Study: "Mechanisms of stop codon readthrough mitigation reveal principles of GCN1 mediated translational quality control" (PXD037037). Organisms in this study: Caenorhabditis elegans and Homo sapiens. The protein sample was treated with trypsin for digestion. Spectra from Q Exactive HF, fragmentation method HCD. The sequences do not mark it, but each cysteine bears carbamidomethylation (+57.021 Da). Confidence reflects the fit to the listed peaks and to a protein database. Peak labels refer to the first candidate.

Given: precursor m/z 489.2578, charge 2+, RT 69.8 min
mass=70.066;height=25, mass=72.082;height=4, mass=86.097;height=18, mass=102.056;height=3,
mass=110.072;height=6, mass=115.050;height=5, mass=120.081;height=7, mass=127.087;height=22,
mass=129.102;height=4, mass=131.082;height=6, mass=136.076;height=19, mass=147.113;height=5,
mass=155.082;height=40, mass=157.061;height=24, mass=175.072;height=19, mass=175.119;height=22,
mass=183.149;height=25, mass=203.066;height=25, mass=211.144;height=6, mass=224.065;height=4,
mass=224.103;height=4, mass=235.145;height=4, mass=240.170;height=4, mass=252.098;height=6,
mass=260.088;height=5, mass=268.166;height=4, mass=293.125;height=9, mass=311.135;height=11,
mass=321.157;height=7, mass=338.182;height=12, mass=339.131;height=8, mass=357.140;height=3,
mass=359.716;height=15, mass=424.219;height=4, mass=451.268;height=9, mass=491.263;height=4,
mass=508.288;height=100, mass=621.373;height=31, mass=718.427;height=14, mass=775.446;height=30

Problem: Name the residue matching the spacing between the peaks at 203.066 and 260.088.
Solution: Gap 57.022: glycine (G), residue mass 57.021.

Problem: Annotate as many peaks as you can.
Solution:
175.119	y1 +R
338.182	y2 +Y
451.268	y3 +L
508.288	y4 +G
621.373	y5 +I
718.427	y6 +P
359.716	y6^2
775.446	y7 +G
203.066	b2 +SD
260.088	b3 +G
357.140	b4 +P
321.157	y2-NH3
491.263	y4-NH3
339.131	b4-H2O
175.072	a2
127.087	int(GP-CO)
155.082	int(GP)
183.149	int(PI-CO)
211.144	int(PI)
268.166	int(GPI)
70.066	P immonium
86.097	L/I immonium
136.076	Y immonium

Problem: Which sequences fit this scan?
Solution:
1) SDGPIGLYR (99%)

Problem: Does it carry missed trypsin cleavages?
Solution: It has none.

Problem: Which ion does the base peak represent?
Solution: m/z 508.288, ion y4, the last 4 residues (GLYR), charge 1+.

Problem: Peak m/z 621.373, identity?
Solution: Assignment for m/z 621.373: y5, i.e. the last 5 residues (IGLYR), charge 1+.